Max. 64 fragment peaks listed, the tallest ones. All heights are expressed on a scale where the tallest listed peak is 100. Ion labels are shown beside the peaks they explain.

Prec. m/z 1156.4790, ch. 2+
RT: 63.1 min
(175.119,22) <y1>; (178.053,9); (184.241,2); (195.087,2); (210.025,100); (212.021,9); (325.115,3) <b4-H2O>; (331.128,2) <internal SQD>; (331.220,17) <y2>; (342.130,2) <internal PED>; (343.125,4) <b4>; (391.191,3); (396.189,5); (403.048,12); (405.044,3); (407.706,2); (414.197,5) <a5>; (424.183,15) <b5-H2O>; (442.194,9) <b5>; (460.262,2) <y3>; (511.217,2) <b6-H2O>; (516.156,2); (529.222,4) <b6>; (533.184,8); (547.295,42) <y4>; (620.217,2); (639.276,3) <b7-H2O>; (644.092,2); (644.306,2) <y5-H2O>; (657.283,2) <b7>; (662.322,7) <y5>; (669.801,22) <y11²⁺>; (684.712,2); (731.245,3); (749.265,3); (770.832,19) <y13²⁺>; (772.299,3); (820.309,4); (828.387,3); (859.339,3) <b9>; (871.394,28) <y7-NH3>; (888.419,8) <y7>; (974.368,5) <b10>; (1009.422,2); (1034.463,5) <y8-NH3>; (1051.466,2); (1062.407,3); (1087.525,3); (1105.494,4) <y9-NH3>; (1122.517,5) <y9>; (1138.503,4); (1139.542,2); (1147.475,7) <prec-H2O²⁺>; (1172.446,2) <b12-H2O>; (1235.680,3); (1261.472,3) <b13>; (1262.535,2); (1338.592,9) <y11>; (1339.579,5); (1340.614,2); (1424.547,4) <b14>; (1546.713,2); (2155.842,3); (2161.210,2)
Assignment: [Gln->pyro-Glu]-QGSSVSQDSDSEAYPEDSERR, 0.99
PTMs: cyclisation to pyroglutamate on the N-terminus
Calculated mass: 2310.9473 Da
Mass error: -1.6 ppm
Explained intensity: 55%
Backbone bonds with an ion: 15 of 20
Protein match: Filaggrin (FLG, P20930)
Location: 3859-3879
Taxon: Homo sapiens
Stretches of unproven order: Q1-S4, S11-E12, P15-E16

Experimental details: The sample material stems from Homo sapiens. Sample conditions: material: reconstructed human epidermis; treatment: phthalic anhydride (13C). Digestion: trypsin. MS used: Q Exactive HF.